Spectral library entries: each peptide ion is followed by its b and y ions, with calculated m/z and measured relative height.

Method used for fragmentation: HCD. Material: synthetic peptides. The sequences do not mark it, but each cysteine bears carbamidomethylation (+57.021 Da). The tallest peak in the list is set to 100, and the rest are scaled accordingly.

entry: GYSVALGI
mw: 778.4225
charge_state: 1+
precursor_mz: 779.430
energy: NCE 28
mz: [189.123,302.207,308.124,373.245,407.193,472.313,478.230,591.314,648.335]
i: [17,16,13,21,20,12,78,100,43]
annotation: ["y2","y3","b3","y4","b4","y5","b5","b6","b7"]

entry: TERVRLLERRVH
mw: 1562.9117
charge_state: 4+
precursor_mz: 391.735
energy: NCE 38
mz: [156.077,231.098,255.145,284.177,321.688,360.225,378.230,385.232,387.199,393.247,405.241,411.246,434.772,437.265,461.783,470.288,499.293,539.833,567.347,577.344,655.394]
i: [91,10,11,20,44,2,11,12,12,28,16,15,12,100,11,9,26,2,5,14,11]
annotation: ["y1","b2","y2","y4 2+","b5 2+","y8 3+","b6 2+","b9 3+","b3","y9 3+","y6 2+","y3","b7 2+","b10 3+","y7 2+","b11 3+","b8 2+","y8 2+","y4","b9 2+","b10 2+"]

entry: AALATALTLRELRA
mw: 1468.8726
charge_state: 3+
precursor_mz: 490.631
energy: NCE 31
mz: [143.081,256.166,327.203,359.240,429.761,486.303,521.822,572.346,607.864,664.406,699.925]
i: [11,12,2,8,2,8,14,71,100,61,10]
annotation: ["b2","b3","b4","y3","y7 2+","y8 2+","y9 2+","y10 2+","y11 2+","y12 2+","y13 2+"]

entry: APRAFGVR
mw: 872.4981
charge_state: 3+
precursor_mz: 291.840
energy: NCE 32
mz: [163.103,169.097,175.119,274.187,325.198,331.209,353.211,401.738,478.277,549.314]
i: [6,4,100,14,20,73,32,87,29,68]
annotation: ["b3 2+","b2","y1","y2","b3","y3","y6 2+","y7 2+","y4","y5"]

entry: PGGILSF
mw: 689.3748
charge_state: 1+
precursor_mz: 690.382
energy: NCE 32
mz: [155.081,166.086,212.103,253.118,325.187,366.202,438.271,525.303]
i: [7,6,51,6,100,3,29,12]
annotation: ["b2","y1","b3","y2","b4","y3","b5","b6"]

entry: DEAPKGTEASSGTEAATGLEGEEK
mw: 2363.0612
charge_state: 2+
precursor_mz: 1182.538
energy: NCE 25
mz: [245.077,276.155,405.198,462.219,541.262,591.262,598.283,699.331,704.346,761.368,828.373,862.415,899.411,933.452,986.443,1004.490,1024.985,1060.503,1073.475,1125.024,1291.601,1378.633,1431.623,1465.665,1502.661]
i: [3,9,3,22,3,13,5,5,4,13,7,17,5,10,6,11,100,49,3,53,6,6,5,5,3]
annotation: ["b2","y2","y3","y4","b5","y5","b6","b7","y6","y7","b8","y8","b9","y9","b10","y10","y21 2+","y22 2+","b11","y23 2+","y13","y14","b15","y15","b16"]

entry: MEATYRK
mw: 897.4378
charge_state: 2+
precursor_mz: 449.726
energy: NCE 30
mz: [147.113,261.090,319.685,332.127,384.206,466.277,567.325,638.362,767.405]
i: [16,34,13,6,4,5,24,100,51]
annotation: ["y1","b2","y5 2+","b3","y6 2+","y3","y4","y5","y6"]

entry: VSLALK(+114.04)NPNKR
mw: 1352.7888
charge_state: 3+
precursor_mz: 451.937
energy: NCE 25
mz: [175.119,187.108,300.192,314.680,435.749,492.291,514.310,527.809,584.352,627.867,870.490,983.574,1054.612]
i: [2,13,1,1,7,20,5,55,72,100,3,2,1]
annotation: ["y1","b2","b3","y5 2+","y6 2+","y7 2+","y4","y8 2+","y9 2+","y10 2+","y6","y7","y8"]

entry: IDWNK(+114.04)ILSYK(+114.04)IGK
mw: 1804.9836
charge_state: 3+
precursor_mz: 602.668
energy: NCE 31
mz: [147.113,159.113,204.134,229.118,317.218,361.713,386.193,405.229,415.198,442.735,461.771,529.241,559.356,696.404,722.420,771.378,789.444,809.452,846.957,884.462,922.536,997.547,1035.620,1277.758,1391.801]
i: [27,1,24,24,23,3,5,3,3,4,4,7,25,9,29,32,18,100,18,28,60,2,14,2,2]
annotation: ["y1","y3 2+","y2","b2","y3","y5 2+","b5 2+","y6 2+","b3","b6 2+","y7 2+","b4","y4","y10 2+","y5","b5","y11 2+","y6","y12 2+","b6","y7","b7","y8","y9","y10"]